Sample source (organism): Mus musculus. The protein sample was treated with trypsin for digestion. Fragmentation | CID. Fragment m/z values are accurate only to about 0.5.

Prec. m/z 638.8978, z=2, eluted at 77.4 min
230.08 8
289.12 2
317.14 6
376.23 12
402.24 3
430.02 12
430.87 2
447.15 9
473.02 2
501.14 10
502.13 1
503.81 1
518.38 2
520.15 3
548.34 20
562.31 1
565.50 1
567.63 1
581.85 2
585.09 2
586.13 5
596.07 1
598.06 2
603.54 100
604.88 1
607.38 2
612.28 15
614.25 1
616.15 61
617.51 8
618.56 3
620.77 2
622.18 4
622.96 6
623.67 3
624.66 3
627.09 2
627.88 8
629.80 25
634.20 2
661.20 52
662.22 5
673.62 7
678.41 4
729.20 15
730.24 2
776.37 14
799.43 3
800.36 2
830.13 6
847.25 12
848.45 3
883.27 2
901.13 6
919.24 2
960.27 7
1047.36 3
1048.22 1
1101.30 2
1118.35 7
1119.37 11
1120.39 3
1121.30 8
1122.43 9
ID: [TMT6plex]-SLADITAK[TMT6plex], probability 0.99
PTMs: a TMT 6/10/11-plex tag on the N-terminus and a TMT 6/10/11-plex tag on K8 | Molecular formula: C51[13C]8H103N11[15N]2O17 | Monoisotopic mass: 1275.7804 Da | Cleavages seen: 7 of 7 | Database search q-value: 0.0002
Marked peaks: b4 616.15 | y4 661.20 | precursor-H2O++ 629.80 | y3 548.34 | b5 729.20 | y5 776.37 | y1 376.23 | b2 430.02 | y6 847.25 | b3 501.14 | y2 447.15 | y7 960.27 | b1 317.14 | b7 901.13 | y4 M+1 662.22 | a2 402.24 | y6 M+1 848.45 | b7-H2O 883.27 | a3 473.02 | a1 289.12 | b5 M+1 730.24 | b2 M+1 430.87 | b3 M+1 502.13